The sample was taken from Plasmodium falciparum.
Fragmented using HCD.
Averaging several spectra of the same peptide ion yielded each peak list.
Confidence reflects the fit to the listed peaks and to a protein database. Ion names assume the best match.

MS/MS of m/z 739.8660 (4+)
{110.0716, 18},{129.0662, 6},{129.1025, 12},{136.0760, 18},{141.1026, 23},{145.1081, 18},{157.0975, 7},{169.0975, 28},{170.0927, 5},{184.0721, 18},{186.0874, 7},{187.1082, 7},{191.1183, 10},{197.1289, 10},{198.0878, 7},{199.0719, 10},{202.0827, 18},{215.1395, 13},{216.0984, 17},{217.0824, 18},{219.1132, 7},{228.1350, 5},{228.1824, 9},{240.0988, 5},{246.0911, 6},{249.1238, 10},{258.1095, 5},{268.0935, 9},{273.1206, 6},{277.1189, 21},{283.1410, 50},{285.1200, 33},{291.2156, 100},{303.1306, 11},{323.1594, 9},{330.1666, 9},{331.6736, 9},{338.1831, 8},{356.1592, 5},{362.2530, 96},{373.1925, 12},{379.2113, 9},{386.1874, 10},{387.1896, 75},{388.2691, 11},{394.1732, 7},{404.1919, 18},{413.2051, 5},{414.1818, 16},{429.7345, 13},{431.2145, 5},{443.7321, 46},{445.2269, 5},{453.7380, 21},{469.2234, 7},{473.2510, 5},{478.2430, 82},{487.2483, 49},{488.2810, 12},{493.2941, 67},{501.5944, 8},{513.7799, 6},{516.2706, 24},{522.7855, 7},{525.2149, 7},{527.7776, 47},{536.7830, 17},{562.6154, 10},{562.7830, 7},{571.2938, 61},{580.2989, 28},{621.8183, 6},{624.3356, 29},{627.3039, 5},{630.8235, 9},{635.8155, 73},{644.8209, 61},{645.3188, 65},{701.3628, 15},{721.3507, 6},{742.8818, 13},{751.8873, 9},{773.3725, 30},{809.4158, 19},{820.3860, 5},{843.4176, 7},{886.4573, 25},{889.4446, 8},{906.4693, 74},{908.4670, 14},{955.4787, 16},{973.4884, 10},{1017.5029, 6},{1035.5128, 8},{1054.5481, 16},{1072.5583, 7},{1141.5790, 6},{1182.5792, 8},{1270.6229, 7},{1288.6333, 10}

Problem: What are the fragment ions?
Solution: {"291.2156": "y1", "362.2530": "y2", "493.2941": "y3", "624.3356": "y4", "809.4158": "y6", "906.4693": "y7", "453.7380": "y7²⁺", "1035.5128": "y8", "1182.5792": "y9", "379.2113": "b2", "516.2706": "b3", "645.3188": "b4", "323.1594": "b4²⁺", "773.3725": "b5", "387.1896": "b5²⁺", "886.4573": "b6", "443.7321": "b6²⁺", "973.4884": "b7", "487.2483": "b7²⁺", "1072.5583": "b8", "536.7830": "b8²⁺", "580.2989": "b9²⁺", "1288.6333": "b10", "644.8209": "b10²⁺", "701.3628": "b11²⁺", "751.8873": "b12²⁺", "721.3507": "y5-NH3", "889.4446": "y7-NH3", "445.2269": "y7-NH3²⁺", "1017.5029": "y8-H2O", "955.4787": "b7-H2O", "478.2430": "b7-H2O²⁺", "1054.5481": "b8-H2O", "527.7776": "b8-H2O²⁺", "1141.5790": "b9-H2O", "571.2938": "b9-H2O²⁺", "1270.6229": "b10-H2O", "635.8155": "b10-H2O²⁺", "742.8818": "b12-H2O²⁺", "843.4176": "b14-H2O²⁺", "141.1026": "PA-CO internal", "169.0975": "PA internal", "184.0721": "NS-H2O internal", "186.0874": "AN internal", "187.1082": "SV internal", "191.1183": "AF-CO internal", "197.1289": "IT-H2O internal", "198.0878": "TN-H2O internal", "199.0719": "SE-H2O internal", "202.0827": "NS internal", "215.1395": "IT internal", "216.0984": "TN internal", "217.0824": "SE internal", "219.1132": "AF internal", "240.0988": "EQ-H2O internal", "246.0911": "NM internal", "249.1238": "FE-CO internal", "258.1095": "EQ internal", "273.1206": "NSA internal", "277.1189": "FE internal", "283.1410": "PAN internal", "285.1200": "TNS-H2O internal", "303.1306": "TNS internal", "330.1666": "SEI internal", "414.1818": "PANM internal", "431.2145": "SEIT internal", "110.0716": "H immonium", "136.0760": "Y immonium", "145.1081": "whole tag"}

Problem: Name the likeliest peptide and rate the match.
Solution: [iTRAQ4plex]-AYHEQLSVSEITNSAFEPANMMAK[iTRAQ4plex]
Confidence: secure
Not ruled out: none